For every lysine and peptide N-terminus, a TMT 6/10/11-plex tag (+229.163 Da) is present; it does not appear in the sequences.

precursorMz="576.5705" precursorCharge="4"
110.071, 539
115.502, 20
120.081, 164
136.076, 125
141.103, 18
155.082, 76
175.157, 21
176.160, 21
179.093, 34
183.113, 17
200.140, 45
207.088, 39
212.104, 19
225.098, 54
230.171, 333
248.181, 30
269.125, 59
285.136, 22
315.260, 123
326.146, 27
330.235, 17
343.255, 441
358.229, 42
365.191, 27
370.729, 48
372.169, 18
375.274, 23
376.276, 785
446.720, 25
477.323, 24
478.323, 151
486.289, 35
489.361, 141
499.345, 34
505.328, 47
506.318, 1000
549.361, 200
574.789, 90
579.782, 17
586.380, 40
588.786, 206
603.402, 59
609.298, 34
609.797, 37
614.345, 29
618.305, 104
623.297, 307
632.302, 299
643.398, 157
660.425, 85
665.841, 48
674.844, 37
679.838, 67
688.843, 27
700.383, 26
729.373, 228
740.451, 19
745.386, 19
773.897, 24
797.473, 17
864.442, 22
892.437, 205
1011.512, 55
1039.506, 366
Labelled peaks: 110.071 (immonium H) | 120.081 (immonium F) | 136.076 (immonium Y) | 155.082 (internal GP) | 207.088 (internal HS-H2O) | 212.104 (internal GPG) | 225.098 (internal HS) | 230.171 (cleaved tag) | 269.125 (internal PGN) | 285.136 (internal FH) | 326.146 (internal GPGN) | 330.235 (a1) | 358.229 (b1) | 370.729 (y5-NH3²⁺) | 372.169 (internal FHS) | 376.276 (y1) | 486.289 (b2) | 489.361 (y2) | 579.782 (b7-H2O²⁺) | 586.380 (y3-NH3) | 588.786 (b7²⁺) | 603.402 (y3) | 614.345 (b3) | 623.297 (b8-H2O²⁺) | 632.302 (b8²⁺) | 643.398 (y4-NH3) | 660.425 (y4) | 679.838 (b9-H2O²⁺) | 688.843 (b9²⁺) | 729.373 (b4) | 740.451 (y5-NH3) | 745.386 (b10²⁺) | 773.897 (b11²⁺) | 797.473 (y6-NH3) | 864.442 (a5) | 892.437 (b5) | 1011.512 (a6) | 1039.506 (b6)
Potential peptides:
1. QQQDYFHSILGPGNIK (confidence 0.99)
Chemical formula: C99[13C]8H165N25[15N]2O29
Monoisotopic mass: 2302.2476 Da
Backbone bonds with an ion: 15 of 15
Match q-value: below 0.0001
Protein: Ubiquitin carboxyl-terminal hydrolase 8 (USP8, P40818)
Measured neutral mass: 2302.253 Da
Residues the ladder does not order: none

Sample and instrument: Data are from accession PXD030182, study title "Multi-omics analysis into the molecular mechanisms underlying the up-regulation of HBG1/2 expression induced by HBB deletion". Source organism: Homo sapiens. The protease here was trypsin. The fragmentation method was HCD, and the measurements were made on LTQ Orbitrap.